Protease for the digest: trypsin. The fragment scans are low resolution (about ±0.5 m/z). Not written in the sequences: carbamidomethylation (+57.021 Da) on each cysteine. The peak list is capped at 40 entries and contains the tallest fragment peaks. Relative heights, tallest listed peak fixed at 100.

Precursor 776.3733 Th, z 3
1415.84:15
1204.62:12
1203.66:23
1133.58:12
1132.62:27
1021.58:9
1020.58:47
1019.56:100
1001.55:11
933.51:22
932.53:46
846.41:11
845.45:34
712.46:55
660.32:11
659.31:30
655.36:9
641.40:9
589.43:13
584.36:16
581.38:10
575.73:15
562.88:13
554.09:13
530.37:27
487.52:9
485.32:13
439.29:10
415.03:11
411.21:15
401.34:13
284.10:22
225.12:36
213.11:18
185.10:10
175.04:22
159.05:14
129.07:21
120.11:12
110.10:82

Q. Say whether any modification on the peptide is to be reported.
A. Nope.

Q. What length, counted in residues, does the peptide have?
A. The peptide is 20 residues long.

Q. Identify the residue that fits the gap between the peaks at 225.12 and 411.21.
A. The gap is 186.09, which matches tryptophan (W), residue mass 186.08.

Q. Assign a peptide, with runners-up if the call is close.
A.
1. HSWGKDNSPDALSSWEELLR (confident, 99%)

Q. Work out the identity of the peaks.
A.
y8	1019.56
imm(H)	110.10
y7	932.53
b2	225.12
y6	845.45
y5	659.31
y9	1132.62
y4	530.37
y10	1203.66
y7 isotope	933.51
y1	175.04
y12	1415.84
b3	411.21
imm(W)	159.05
b10++	562.88
y3	401.34
b11-H2O++	589.43
y9 isotope	1133.58
y10 isotope	1204.62
y8-H2O	1001.55
y6 isotope	846.41
y5 isotope	660.32
y5-H2O	641.40